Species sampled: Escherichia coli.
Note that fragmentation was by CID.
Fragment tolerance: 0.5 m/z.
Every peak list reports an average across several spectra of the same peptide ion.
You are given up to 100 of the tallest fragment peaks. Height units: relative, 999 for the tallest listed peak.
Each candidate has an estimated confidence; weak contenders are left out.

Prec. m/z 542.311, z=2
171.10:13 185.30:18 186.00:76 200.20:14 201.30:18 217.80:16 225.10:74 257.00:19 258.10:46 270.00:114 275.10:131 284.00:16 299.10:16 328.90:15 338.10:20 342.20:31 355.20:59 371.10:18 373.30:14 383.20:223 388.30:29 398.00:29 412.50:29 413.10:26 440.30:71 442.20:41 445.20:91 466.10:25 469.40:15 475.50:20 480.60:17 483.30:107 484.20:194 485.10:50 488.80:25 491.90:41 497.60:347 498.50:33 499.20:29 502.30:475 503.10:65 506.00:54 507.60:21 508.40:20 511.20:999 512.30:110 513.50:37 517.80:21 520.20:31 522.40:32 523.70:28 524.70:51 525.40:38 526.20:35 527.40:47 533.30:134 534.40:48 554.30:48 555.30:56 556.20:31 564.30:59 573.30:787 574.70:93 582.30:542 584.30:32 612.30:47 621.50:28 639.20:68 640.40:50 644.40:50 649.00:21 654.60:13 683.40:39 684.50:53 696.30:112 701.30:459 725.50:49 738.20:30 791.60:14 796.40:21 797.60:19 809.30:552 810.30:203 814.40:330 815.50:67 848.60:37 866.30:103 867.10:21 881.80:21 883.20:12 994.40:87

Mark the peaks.
275.10 y(3) +GQA
388.30 y(4) +I
445.20 y(5) +G
502.30 y(6) +G
573.30 y(7) +A
644.40 y(8) +A
701.30 y(9) +G
814.40 y(10) +L
270.00 b(3) +VAV
383.20 b(4) +L
440.30 b(5) +G
511.20 b(6) +A
582.30 b(7) +A
639.20 b(8) +G
696.30 b(9) +G
809.30 b(10) +I
866.30 b(11) +G
994.40 b(12) +Q
258.10 y(3)-NH3
564.30 b(7)-H2O
355.20 a(4)
483.30 a(6)
533.30 precursor-H2O++
503.10 y(6) M+1
512.30 b(6) M+1
810.30 b(10) M+1
815.50 y(10) M+1

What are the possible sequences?
VAVLGAAGGIGQA
ID confidence: very strong

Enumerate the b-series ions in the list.
b3, b4, b5, b6, b7, b8, b9, b10, b11 and b12.

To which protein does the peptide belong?
Malate dehydrogenase (mdh, P61889), residues 3 to 15.

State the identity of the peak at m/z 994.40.
m/z 994.40 is assigned as b(12), that is, the first 12 residues (VAVLGAAGGIGQ), charge 1+.